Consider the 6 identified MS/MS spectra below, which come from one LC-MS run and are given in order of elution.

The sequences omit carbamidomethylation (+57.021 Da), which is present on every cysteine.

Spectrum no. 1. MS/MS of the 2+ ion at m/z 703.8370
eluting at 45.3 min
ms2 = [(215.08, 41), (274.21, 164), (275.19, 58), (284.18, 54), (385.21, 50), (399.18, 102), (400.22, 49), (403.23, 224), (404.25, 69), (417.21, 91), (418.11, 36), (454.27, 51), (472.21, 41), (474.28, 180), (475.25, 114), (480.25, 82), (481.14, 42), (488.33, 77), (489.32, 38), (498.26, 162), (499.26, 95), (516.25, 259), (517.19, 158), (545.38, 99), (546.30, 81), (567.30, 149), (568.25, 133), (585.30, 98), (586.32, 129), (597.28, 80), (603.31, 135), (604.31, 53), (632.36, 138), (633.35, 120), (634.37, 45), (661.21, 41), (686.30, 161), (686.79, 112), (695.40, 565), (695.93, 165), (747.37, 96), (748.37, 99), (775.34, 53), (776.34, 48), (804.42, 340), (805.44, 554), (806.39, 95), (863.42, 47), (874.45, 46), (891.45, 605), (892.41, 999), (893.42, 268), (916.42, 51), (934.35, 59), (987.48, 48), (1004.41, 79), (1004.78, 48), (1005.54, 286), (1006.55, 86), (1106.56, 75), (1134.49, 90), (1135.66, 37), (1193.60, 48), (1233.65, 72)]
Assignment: VDSTLSGDSAAEVR - firm, 99%
Fragment matches: b2 at 215.08, y2 or a3 at 274.21, b3-H2O at 284.18, b4 or y3 at 403.23, y4 at 474.28, a5 at 488.33, b5-H2O at 498.26, b5 at 516.25, y5 at 545.38, b6-H2O at 585.30, b6-NH3 at 586.32, y12 2+ at 597.28, b6 at 603.31, b6 iso1 at 604.31, y6 at 632.36, y7 at 747.37, b8 at 775.34, y8 at 804.42, y9-NH3 at 874.45, y9 at 891.45, b10-NH3 at 916.42

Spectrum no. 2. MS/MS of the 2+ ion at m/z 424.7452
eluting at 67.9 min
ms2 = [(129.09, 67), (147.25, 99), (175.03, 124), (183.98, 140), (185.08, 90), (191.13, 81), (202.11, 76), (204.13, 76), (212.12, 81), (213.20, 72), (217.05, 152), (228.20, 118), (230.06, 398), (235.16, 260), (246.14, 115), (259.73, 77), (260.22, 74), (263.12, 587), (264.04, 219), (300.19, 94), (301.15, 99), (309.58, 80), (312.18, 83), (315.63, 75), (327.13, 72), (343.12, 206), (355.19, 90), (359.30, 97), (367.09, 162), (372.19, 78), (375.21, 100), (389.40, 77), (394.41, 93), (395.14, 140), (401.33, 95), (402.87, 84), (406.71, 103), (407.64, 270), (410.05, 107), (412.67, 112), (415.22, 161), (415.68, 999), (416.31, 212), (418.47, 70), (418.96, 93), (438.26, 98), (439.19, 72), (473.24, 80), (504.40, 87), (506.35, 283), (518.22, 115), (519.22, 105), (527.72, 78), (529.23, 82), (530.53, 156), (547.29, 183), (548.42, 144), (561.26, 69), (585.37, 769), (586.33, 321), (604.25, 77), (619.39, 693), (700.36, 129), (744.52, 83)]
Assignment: NDIFIVK - firm, 99%
Fragment matches: y1-H2O at 129.09, a2 at 202.11, b2-H2O at 212.12, b2 at 230.06, y2 at 246.14, b3 at 343.12, y3 at 359.30, p-H2O 2+ at 415.68, y4 at 506.35, b5-H2O at 585.37, b5-H2O iso1 at 586.33, y5 at 619.39

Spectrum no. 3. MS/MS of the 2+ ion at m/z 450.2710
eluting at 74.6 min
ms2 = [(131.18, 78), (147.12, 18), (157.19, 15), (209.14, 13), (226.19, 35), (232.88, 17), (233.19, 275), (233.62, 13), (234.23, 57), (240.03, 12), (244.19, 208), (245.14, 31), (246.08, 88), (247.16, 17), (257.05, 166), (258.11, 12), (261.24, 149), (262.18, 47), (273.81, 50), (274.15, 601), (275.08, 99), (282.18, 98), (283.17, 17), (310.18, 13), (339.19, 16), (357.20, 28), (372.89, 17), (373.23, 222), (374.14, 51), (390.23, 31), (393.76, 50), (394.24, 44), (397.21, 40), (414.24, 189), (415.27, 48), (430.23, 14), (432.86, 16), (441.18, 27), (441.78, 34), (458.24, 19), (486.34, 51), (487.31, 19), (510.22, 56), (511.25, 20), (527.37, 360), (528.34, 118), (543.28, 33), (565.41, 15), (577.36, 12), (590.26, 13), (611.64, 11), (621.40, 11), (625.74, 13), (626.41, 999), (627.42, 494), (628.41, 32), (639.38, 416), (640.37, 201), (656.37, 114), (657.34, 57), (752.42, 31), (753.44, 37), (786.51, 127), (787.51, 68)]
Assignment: LCVIGLPK - firm, 99%
Fragment matches: y2-H2O at 226.19, y2 at 244.19, a2 at 246.08, b2 at 274.15, y3 at 357.20, b3 at 373.23, b3 iso1 at 374.14, y7 2+ at 393.76, y4-NH3 at 397.21, y4 at 414.24, y4 iso1 at 415.27, b4 at 486.34, b4 iso1 at 487.31, y5 at 527.37, y5 iso1 at 528.34, b5 at 543.28, y6 at 626.41, y6 iso1 at 627.42, b6 at 656.37, b6 iso1 at 657.34, b7 at 753.44, y7 at 786.51, y7 iso1 at 787.51

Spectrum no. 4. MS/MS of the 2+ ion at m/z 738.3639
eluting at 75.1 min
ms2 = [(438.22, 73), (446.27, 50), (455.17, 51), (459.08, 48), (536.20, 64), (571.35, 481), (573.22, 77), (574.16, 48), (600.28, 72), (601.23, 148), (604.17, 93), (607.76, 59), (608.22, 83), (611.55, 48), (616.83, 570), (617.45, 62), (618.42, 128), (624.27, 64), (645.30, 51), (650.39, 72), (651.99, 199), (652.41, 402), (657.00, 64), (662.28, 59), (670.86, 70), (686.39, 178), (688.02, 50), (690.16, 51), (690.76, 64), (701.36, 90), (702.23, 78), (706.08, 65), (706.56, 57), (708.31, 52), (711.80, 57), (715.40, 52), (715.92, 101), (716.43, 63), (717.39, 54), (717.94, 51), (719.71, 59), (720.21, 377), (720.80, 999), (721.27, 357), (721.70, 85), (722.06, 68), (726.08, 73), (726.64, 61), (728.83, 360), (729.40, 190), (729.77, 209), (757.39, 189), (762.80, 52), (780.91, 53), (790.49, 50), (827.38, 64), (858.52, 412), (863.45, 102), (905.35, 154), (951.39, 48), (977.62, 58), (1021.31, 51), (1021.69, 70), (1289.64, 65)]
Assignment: WGPNYTADPVVTR - firm, 98%
Fragment matches: b4-NH3 at 438.22, b4 at 455.17, y5 at 571.35, b5-H2O at 600.28, b5-NH3 at 601.23, y11 2+ at 616.83, b5 at 618.42, y12 2+ at 645.30, y6 at 686.39, b6-H2O at 701.36, p-H2O 2+ at 729.40, y7 at 757.39, b7 at 790.49, y8 at 858.52, b8 at 905.35, y12 at 1289.64

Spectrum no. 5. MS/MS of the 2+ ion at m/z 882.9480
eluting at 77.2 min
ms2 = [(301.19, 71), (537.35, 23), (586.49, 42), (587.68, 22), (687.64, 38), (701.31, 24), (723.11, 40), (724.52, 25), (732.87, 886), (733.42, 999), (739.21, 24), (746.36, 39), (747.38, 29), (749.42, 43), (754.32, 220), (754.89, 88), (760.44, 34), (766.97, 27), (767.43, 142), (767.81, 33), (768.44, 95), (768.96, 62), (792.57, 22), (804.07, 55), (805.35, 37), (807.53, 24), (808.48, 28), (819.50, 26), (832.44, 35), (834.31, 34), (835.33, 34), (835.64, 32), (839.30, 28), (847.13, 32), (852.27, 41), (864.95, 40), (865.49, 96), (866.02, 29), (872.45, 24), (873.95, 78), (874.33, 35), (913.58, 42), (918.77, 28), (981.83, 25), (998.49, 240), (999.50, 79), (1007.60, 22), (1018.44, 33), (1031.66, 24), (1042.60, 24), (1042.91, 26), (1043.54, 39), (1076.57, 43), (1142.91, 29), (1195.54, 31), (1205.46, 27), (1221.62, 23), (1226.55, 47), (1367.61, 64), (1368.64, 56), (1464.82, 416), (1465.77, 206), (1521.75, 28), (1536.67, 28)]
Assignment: SAAAPPEVEAEEVVAAPK - good, 90%
Fragment matches: b4 at 301.19, y14 2+ at 732.87, y16 2+ at 804.07, b9-H2O at 834.31, b9 at 852.27, p-H2O 2+ at 873.95, y9 at 913.58, y10 at 1042.60, y13 at 1367.61, y13 iso1 at 1368.64, y14 at 1464.82, y14 iso1 at 1465.77, b16 at 1521.75

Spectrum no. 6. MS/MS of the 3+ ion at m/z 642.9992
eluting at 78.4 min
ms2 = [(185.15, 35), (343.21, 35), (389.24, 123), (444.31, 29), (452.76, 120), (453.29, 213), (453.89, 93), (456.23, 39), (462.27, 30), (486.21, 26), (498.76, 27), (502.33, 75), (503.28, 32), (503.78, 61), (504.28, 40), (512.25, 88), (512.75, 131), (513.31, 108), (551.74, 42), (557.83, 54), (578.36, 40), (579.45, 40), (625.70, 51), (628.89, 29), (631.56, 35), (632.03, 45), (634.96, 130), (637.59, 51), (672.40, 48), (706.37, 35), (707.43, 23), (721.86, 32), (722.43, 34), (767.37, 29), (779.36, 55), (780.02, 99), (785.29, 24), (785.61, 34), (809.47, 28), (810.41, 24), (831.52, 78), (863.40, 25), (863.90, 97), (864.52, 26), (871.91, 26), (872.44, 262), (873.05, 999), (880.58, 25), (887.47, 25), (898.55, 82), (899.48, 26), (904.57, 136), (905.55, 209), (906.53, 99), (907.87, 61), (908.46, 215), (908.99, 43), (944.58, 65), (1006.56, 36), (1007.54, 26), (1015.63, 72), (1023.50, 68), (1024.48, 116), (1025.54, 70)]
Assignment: LAGEDVSHITPTQGFNIK - firm, 99%
Fragment matches: b2 at 185.15, y8 2+ or b9-H2O 2+ at 452.76, b5 at 486.21, b10 2+ at 512.75, y5 at 578.36, b7 at 672.40, y6 at 706.37, b8 at 809.47, y16 2+ at 871.91, y8-NH3 at 887.47, y17-H2O 2+ at 898.55, y8 at 904.57, b10 at 1023.50

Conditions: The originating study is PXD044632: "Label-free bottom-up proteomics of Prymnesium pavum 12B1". Sample organism: Prymnesium parvum. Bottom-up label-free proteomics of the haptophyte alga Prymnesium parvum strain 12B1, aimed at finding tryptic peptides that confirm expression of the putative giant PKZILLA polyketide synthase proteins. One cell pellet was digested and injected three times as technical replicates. Sample conditions: strain: 12B1; material: lyophilized cell pellet; extract: tryptic peptides (urea/SDS lysate). The digest was prepared with trypsin. Which instrument and fragmentation? Orbitrap Fusion and CID. Low-resolution MS/MS; allow 0.5 m/z on fragment masses.